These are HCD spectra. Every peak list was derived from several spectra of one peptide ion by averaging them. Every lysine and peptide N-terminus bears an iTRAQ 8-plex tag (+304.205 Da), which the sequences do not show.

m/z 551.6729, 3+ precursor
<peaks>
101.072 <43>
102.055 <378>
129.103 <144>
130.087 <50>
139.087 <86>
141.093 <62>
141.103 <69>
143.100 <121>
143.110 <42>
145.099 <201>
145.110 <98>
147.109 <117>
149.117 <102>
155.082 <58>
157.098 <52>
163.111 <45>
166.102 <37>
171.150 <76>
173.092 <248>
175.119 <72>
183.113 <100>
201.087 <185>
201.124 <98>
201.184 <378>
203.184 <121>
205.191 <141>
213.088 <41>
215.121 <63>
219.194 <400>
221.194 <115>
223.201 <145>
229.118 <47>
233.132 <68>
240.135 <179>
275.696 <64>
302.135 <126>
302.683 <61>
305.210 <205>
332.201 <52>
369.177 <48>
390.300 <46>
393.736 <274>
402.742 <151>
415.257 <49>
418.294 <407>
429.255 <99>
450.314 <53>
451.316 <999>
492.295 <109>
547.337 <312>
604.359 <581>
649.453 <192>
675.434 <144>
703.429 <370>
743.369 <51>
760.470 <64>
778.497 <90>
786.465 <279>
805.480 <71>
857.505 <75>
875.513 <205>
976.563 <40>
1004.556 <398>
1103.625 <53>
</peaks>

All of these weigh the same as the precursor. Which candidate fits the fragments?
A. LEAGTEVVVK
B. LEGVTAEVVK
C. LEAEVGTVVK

B.

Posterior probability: 0.99
Identified fragments: y(1) 451.316, b(3) 604.359, b(1) 418.294, b(7) 1004.556, imm. E 102.055, b(4) 703.429, b(2) 547.337, b(5)-H2O 786.465, TA internal 173.092, b(6) 875.513, cleaved tag 305.210, TA-CO internal 145.099, y(3) 649.453, AE internal 201.087, a(4) 675.434, GV-CO internal 129.103, TAE internal 302.135, VT-H2O internal 183.113, VT internal 201.124, y(4) 778.497, b(6)-H2O 857.505, y(2)(2+) 275.696, TA-H2O internal 155.082, b(8) 1103.625, GV internal 157.098, EV internal 229.118, a(1) 390.300, a(7) 976.563